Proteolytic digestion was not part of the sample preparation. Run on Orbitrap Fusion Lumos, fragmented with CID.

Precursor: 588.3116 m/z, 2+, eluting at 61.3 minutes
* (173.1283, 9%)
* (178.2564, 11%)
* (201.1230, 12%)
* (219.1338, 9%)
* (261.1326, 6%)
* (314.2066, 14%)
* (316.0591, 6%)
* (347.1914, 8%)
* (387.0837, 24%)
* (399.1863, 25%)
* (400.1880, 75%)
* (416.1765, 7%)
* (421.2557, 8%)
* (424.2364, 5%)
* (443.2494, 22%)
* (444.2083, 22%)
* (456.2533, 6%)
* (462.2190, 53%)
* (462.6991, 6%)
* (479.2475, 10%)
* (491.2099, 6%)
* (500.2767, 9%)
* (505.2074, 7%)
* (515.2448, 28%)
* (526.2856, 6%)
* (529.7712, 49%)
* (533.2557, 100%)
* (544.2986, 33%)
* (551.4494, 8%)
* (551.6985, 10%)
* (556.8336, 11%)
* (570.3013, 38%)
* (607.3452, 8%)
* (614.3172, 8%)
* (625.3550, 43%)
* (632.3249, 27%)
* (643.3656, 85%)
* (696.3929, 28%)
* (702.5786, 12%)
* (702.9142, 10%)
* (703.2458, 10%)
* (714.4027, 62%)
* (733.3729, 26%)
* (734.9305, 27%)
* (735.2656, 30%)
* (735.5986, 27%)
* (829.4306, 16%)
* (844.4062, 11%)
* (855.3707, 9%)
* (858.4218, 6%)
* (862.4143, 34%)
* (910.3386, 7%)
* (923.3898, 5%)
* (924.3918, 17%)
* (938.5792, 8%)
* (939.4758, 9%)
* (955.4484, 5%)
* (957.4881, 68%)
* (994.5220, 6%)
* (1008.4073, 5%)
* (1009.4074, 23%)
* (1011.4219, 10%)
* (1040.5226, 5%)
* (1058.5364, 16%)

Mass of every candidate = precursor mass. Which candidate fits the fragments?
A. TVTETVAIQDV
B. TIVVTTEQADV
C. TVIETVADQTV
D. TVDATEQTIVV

C, peptide TVIETVADQTV. Totals of matched b and y ions: 2 for A, 3 for B, 16 for C and 2 for D.

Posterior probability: 0.99
Peaks accounted for:
173.1283	a2
201.1230	b2
219.1338	y2
314.2066	b3
347.1914	y3
416.1765	int ADQT
443.2494	b4
444.2083	y4-H2O
462.2190	y4
515.2448	y5-H2O
526.2856	b5-H2O
533.2557	y5
544.2986	b5
614.3172	y6-H2O
625.3550	b6-H2O
632.3249	y6
643.3656	b6
696.3929	b7-H2O
714.4027	b7
733.3729	y7
829.4306	b8
844.4062	y8-H2O
862.4143	y8
939.4758	b9-H2O
957.4881	b9
1040.5226	b10-H2O
1058.5364	b10